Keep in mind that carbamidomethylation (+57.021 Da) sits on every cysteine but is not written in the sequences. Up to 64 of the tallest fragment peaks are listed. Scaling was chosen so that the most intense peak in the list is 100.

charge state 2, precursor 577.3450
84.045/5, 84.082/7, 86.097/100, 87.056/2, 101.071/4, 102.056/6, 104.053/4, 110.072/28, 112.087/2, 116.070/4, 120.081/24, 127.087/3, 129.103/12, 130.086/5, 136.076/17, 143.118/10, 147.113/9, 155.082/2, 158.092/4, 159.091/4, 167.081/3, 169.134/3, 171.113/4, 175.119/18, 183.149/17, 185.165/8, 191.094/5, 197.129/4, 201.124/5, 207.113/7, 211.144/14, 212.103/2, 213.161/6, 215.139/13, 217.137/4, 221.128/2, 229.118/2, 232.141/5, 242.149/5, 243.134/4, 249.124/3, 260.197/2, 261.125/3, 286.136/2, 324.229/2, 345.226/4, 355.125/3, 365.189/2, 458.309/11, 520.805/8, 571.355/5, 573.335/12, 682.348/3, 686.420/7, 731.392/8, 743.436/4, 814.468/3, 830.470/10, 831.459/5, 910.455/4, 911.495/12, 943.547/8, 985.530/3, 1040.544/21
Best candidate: LPLVDEAGVLK, very high
Chemical formula: C53H92N12O16
Calculated mass: 1152.6754 Da
Mass error: +0.0 ppm
Explained intensity: 41%
Backbone bonds with an ion: 6 of 10
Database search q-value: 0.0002
Taxon: Streptomyces rimosus
Residues the ladder does not order: D5-V9
Annotated peaks:
84.045	immonium E-H2O
84.082	immonium K-NH3
86.097	immonium L/I
102.056	immonium E
129.103	y1-H2O
130.086	y1-NH3
147.113	y1
183.149	a2
211.144	b2
260.197	y2
324.229	b3
520.805	y10++
731.392	y7
830.470	y8
943.547	y9

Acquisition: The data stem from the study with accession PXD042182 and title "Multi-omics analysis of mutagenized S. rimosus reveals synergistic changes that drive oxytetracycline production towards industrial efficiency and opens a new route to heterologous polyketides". The sample analysed here came from Streptomyces rimosus subsp. rimosus. Experimental condition: material: cells. Proteins were digested with trypsin. Source instrument: Q Exactive HF. The software merged each recognised isotope cluster into one peak at charge 1.